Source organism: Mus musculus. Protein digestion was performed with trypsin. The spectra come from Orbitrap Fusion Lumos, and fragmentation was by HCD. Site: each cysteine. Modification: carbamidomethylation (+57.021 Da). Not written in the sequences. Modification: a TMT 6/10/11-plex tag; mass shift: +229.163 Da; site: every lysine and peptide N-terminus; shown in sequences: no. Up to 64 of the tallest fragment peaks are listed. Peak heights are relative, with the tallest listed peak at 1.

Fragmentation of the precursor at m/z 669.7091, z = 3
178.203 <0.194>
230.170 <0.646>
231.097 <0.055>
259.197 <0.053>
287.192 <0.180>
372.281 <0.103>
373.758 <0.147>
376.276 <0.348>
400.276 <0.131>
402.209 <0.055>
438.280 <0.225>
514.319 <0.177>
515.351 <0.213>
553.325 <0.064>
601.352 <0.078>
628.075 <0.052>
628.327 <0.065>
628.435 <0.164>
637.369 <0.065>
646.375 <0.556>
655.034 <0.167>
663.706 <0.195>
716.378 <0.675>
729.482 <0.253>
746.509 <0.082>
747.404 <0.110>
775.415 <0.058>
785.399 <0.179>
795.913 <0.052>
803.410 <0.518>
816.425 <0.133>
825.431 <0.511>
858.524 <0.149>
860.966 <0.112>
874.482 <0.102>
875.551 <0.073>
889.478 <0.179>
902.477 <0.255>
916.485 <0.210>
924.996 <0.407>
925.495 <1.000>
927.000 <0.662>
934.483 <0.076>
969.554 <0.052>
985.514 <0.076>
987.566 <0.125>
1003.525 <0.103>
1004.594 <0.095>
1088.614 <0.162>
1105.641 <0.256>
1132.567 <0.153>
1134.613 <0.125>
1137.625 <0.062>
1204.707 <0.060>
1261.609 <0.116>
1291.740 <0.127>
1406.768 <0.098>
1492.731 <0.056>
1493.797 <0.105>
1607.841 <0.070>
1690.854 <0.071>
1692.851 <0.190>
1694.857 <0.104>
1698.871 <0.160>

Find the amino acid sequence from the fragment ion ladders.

The neutral mass is 2006.105 Da for the 3+ precursor at m/z 669.7091.

In the y series, reading runs from the C-terminus and begins at water plus a proton (19.018):
y1 376.276: +357.258 = K(+229.16)
y 746.509: +370.233 = an unresolved gap
y 875.551: +129.042 = E
y 1004.594: +129.043 = E
y 1105.641: +101.047 = T
y 1204.707: +99.066 = V
y 1291.740: +87.033 = S
y 1406.768: +115.028 = D
y 1493.797: +87.029 = S
y 1607.841: +114.044 = N
From the end of the y ladder to the whole peptide (MH+): 399.27 = a gap, perhaps A + V, or G + L/I, after taking off the terminal +229.16

From the N-terminus, the b series, with one proton (1.007) as its origin:
b1 287.192: +286.185 = G with the terminal +229.16
b2 400.276: +113.084 = L/I
b3 514.319: +114.043 = N
b4 601.352: +87.033 = S
b5 716.378: +115.026 = D
b6 803.410: +87.032 = S
b7 902.477: +99.067 = V
b8 1003.525: +101.048 = T
b9 1132.567: +129.042 = E
b10 1261.609: +129.042 = E

These singly charged ions give only part of the sequence: GLNSDSVTEE[gap 370.233]K. L = Leu or Ile.

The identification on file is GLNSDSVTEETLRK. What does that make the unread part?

Gap 370.233 -> TLR (370.233)
The whole peptide comes to 2006.105 Da, against 2006.105 measured.

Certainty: 0.99
Explained peaks:
whole tag 230.170
internal TE 231.097
a1 259.197
b1 287.192
a2 372.281
y4²⁺ 373.758
y1 376.276
b2 400.276
y5²⁺ 438.280
b3 514.319
y2-NH3 515.351
y7²⁺ 553.325
b4 601.352
y3-NH3 628.435
y9-H2O²⁺ 637.369
y9²⁺ 646.375
parent-H2O³⁺ 663.706
b5 716.378
y4-NH3 729.482
y4 746.509
y11²⁺ 747.404
a6 775.415
b6-H2O 785.399
y12-NH3²⁺ 795.913
b6 803.410
b13²⁺ 816.425
y5-NH3 858.524
y13²⁺ 860.966
a7 874.482
y5 875.551
b7 902.477
b8-H2O 985.514
y6-NH3 987.566
b8 1003.525
y6 1004.594
y7-NH3 1088.614
y7 1105.641
b9 1132.567
y8 1204.707
b10 1261.609
y9 1291.740
y10 1406.768
y11 1493.797
y12 1607.841